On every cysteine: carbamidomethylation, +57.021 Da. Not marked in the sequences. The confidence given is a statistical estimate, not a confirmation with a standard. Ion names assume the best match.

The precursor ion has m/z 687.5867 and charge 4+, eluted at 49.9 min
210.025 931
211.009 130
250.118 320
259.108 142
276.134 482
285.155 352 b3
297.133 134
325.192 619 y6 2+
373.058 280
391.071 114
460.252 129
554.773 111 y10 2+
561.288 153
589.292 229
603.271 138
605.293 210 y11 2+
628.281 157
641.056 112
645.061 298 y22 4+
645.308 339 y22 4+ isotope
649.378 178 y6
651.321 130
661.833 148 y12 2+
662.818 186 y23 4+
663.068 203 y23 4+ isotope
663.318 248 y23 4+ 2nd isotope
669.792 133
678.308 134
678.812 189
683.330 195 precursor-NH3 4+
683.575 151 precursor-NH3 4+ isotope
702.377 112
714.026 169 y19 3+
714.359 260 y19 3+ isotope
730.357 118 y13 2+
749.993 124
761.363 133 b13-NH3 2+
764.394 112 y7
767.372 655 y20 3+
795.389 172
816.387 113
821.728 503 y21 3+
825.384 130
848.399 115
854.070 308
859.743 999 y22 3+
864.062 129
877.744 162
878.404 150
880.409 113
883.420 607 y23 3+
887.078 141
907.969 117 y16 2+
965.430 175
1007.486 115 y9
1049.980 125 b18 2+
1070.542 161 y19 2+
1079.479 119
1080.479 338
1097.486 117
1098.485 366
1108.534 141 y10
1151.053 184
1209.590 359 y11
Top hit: VANYCSTHLLEHITTNEDFRAAGK (prob. 0.99)
Calculated monoisotopic mass: 2746.3133 Da
Matched intensity: 52%
Backbone bonds with an ion: 13 of 23
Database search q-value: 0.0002
Protein match: Protein phosphatase 1B (PPM1B, O75688)
Organism: Homo sapiens
Precursor neutral mass: 2746.318 Da

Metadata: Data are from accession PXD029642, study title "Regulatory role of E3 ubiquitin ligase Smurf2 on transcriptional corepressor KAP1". In terms of species, the sample is from Homo sapiens. The sample: strain: HEK293T; material: cells; genotype: FLAG-KAP1 overexpression. Digest: trypsin. Acquisition details: instrument Q Exactive, fragmentation HCD.